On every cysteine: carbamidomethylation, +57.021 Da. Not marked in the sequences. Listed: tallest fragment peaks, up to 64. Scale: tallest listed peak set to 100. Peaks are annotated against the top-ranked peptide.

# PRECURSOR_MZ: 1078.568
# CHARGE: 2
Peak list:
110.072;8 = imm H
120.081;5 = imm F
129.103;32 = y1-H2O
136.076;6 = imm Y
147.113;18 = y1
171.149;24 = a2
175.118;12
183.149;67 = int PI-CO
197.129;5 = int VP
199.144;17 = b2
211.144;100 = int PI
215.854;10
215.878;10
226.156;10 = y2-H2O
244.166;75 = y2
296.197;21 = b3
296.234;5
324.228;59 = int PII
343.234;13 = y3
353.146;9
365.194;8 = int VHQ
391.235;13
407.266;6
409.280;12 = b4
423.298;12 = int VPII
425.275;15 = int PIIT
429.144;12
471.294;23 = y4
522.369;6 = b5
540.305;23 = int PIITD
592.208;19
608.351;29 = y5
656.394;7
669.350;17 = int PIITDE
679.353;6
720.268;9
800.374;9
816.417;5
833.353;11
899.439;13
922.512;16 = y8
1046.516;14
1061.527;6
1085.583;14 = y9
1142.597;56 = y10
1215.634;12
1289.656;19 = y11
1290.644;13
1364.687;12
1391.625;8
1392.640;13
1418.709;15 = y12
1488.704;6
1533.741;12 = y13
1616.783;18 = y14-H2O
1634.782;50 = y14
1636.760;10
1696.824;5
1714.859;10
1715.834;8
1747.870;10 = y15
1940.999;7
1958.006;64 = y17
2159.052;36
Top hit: VVPIITDEFGYTNVHQVPK, probability 99%
Mods: none
Formula: C100H154N24O29
Intensity explained: 73%
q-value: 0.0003
Neutral mass: 2155.121 Da

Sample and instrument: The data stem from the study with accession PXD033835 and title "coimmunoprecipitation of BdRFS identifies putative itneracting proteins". The origin of the sample is Brachypodium distachyon. Conditions of this sample: material: leaf; health: healthy; extract: co-immunoprecipitation eluate, in-gel trypsin digest. Peptides were produced with trypsin as the protease. The mass spectrometer used for acquisition was Q Exactive HF. Charge deconvolution was applied to those fragments whose charge was readable.